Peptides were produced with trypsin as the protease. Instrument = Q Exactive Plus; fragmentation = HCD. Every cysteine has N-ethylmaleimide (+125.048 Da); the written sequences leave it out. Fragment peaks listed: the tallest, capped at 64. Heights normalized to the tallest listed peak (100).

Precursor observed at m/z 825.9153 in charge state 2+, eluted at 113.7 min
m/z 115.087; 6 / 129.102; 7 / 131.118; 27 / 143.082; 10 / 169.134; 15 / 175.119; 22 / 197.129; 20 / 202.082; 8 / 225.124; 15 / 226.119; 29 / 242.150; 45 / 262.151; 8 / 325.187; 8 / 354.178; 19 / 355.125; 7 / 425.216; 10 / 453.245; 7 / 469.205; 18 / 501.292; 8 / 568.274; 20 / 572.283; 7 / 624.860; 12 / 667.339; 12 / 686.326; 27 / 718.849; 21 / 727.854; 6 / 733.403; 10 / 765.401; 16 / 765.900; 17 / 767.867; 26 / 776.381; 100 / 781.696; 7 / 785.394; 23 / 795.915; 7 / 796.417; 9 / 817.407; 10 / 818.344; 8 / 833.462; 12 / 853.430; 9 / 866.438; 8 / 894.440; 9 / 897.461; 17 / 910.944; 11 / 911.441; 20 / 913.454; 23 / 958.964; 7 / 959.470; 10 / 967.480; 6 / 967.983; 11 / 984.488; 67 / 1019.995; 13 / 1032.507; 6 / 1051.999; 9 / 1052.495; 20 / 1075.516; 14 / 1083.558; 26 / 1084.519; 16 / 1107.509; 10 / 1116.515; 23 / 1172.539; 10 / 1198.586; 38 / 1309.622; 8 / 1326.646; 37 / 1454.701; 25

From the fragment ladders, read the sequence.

The precursor sits at m/z 825.9153 with charge 2+, so the neutral mass is 1649.816 Da.

y ladder, read from the C-terminal end, beginning with water plus a proton (19.018):
y1 175.119: +156.101 = R
y2 262.151: +87.032 = S
y3 425.216: +163.065 = Y
y4 572.283: +147.067 = F
y5 686.326: +114.043 = N
y6 785.394: +99.068 = V
y7 913.454: +128.060 = Q
y8 984.488: +71.034 = A
y9 1083.558: +99.070 = V
y10 1198.586: +115.028 = D
y11 1326.646: +128.060 = Q
y12 1454.701: +128.055 = Q
Spacing between the final y ion and MH+: 196.12 = tentatively P + V, order unknown

With a proton (1.007) as the starting point, the b ladder from the N-terminus reads:
b2 197.129: +196.122 = tentatively P + V, order unknown
b3 325.187: +128.058 = Q
b4 453.245: +128.058 = Q
b5 568.274: +115.029 = D
b6 667.339: +99.065 = V
b8 866.438: +199.099 = tentatively A + Q, order unknown

Combined: {196.122}QQDVAQVNFYSR. These steps give only the mass of each gap.

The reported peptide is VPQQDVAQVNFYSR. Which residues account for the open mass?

196.122 = VP (calculated 196.121)
Whole peptide: calculated 1649.816 Da, measured 1649.816.

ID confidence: high
Identified fragments: 169.134 a2; 175.119 y1; 197.129 b2; 226.119 internal PQ; 262.151 y2; 325.187 b3; 354.178 internal PQQ; 425.216 y3; 453.245 b4; 469.205 internal PQQD; 568.274 b5; 572.283 y4; 667.339 b6; 686.326 y5; 718.849 y12-H2O(2+); 727.854 y12(2+); 767.867 y13-NH3(2+); 776.381 y13(2+); 785.394 y6; 817.407 precursor-NH3(2+); 866.438 b8; 913.454 y7; 984.488 y8; 1083.558 y9; 1198.586 y10; 1309.622 y11-NH3; 1326.646 y11; 1454.701 y12